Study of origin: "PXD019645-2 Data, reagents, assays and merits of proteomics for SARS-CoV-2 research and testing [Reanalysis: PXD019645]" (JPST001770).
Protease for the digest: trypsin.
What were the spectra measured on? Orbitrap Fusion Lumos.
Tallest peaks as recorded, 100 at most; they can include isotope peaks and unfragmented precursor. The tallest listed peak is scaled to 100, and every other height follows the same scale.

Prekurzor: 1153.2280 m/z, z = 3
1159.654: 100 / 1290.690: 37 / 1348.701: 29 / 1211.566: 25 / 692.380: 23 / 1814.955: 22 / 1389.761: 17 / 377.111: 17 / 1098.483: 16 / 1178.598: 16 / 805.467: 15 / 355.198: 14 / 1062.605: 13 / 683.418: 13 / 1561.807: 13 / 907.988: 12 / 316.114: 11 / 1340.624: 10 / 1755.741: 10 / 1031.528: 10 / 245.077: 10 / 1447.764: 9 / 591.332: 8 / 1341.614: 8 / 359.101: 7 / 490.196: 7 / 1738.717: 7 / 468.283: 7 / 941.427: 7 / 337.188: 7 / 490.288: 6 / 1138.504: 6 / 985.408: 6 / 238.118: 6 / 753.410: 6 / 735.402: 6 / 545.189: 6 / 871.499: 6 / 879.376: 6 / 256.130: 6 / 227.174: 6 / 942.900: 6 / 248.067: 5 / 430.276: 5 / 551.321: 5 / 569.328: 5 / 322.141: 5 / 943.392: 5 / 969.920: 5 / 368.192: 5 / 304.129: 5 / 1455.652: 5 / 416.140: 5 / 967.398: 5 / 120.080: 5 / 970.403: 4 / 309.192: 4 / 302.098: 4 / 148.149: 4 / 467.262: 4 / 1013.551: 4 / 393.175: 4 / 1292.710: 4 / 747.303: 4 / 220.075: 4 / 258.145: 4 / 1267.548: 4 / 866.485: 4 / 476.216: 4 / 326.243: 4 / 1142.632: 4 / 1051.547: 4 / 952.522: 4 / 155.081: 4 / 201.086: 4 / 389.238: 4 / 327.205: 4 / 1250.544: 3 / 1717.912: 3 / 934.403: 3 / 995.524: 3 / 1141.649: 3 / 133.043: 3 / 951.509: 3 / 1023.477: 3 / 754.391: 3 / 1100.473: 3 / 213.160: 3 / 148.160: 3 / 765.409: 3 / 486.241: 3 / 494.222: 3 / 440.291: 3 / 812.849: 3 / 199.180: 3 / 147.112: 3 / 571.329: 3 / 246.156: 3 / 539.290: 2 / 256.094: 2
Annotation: y1 +K = 147.112; y3 +LE = 389.238; y4 +T = 490.288; y5 +T = 591.332; y6 +T = 692.380; y7 +I = 805.467; y10 +GTV = 1062.605; y11 +P = 1159.654; y12 +M = 1290.690; y13 +V = 1389.761; b2 +C[Carbamidomethyl]S = 248.067; b3 +E = 377.111; b4 +L = 490.196; b6 +QE = 747.303; b8 +TH = 985.408; b9 +L = 1098.483; b10 +L = 1211.566; b11 +E = 1340.624; b15 = 1755.741; b16++ +E = 942.900; y2-H2O = 258.145; y11-H2O = 1141.649; y11-NH3 = 1142.632; y11-H2O++ = 571.329; b3-H2O = 359.101; b8-H2O = 967.398; b15-NH3 = 1738.717; a1 = 133.043; a2 = 220.075; int. PG = 155.081; int. LL-CO = 199.180; int. EA = 201.086; int. IV = 213.160; int. LL = 227.174; int. PGT-H2O = 238.118; int. ED = 245.077; int. PGT = 256.130; int. GED = 302.098; int. DEA = 316.114; int. PGTV = 355.198; int. NGED = 416.140; int. PGTVI = 468.283; int. PGTVIT = 569.328
Peptide: C[Carbamidomethyl]SELQETHLLENGEDEAIVMPGTVITTTLEK
Posterior probability: 99%
PTMs: carbamidomethylation on C1
Elemental formula: C146H241N37O55S2
Calculated monoisotopic mass: 3456.6640 Da
Precursor mass error: -0.5 ppm
Bonds covered: 20 of 30
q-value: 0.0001
Measured neutral mass: 3456.662 Da